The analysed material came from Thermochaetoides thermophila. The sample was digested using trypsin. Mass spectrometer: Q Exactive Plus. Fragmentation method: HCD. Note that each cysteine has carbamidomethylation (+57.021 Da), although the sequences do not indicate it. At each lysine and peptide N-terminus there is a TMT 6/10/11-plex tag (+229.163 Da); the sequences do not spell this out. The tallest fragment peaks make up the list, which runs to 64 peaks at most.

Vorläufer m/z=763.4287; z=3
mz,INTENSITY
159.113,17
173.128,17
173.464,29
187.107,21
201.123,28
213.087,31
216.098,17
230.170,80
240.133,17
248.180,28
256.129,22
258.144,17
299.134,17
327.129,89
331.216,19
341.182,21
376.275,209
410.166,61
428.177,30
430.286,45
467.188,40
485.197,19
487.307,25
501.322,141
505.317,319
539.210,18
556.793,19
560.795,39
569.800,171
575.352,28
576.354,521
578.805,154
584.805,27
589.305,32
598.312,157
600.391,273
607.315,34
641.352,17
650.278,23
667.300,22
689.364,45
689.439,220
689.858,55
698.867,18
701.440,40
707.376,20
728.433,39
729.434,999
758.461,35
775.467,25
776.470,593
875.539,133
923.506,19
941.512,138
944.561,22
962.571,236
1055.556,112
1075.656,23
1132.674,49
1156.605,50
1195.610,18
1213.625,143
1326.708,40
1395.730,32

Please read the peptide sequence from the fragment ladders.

Precursor (3+) at m/z 763.4287: neutral mass 2287.264 Da.

Beginning at water plus a proton (19.018), read the y ions from the C-terminus:
y1 376.275: +357.257 = K(+229.16)
y2 505.317: +129.042 = E
y3 576.354: +71.037 = A
y4 689.439: +113.085 = L/I
y5 776.470: +87.031 = S
y6 875.539: +99.069 = V
y7 962.571: +87.032 = S
y8 1075.656: +113.085 = L/I
y9 1132.674: +57.018 = G
Interval from the last y ion to the full peptide (MH+): 1155.60 = a gap, not read here

b series from the N-terminal end, starting value H+ (1.007):
b1 331.216: +330.209 = T with the terminal +229.16
b2 430.286: +99.070 = V
b3 501.322: +71.036 = A
b4 600.391: +99.069 = V
b5 729.434: +129.043 = E
b7 941.512: +212.078 = a mass that would fit D + P
b8 1055.556: +114.044 = N
b9 1156.605: +101.049 = T
b10 1213.625: +57.020 = G
b11 1326.708: +113.083 = L/I

Reading, N- to C-terminus: TVAVE(212.078 Da)NTGLSVSLAEK (unresolved stretches are given as masses). I and L are not distinguished.

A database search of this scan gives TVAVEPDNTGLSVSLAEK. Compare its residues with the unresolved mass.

212.078: PD, 212.080 by calculation
Peptide mass: 2287.268 Da (calculated).

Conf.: very strong, 99%
Interpreted peaks:
159.11,int(SV-CO)
173.13,int(LS-CO)
187.11,int(SV)
201.12,int(LS)
213.09,int(PD)
216.10,int(NT)
230.17,tag ion
240.13,int(GLS-H2O)
258.14,int(GLS)
327.13,int(PDN)
331.22,b1
376.28,y1
428.18,int(PDNT)
430.29,b2
485.20,int(PDNTG)
487.31,y2-H2O
501.32,b3
505.32,y2
576.35,y3
600.39,b4
689.44,y4
701.44,a5
729.43,b5
758.46,y5-H2O
776.47,y5
875.54,y6
923.51,b7-H2O
941.51,b7
944.56,y7-H2O
962.57,y7
1055.56,b8
1075.66,y8
1132.67,y9
1156.61,b9
1195.61,b10-H2O
1213.63,b10
1326.71,b11
1395.73,b12-H2O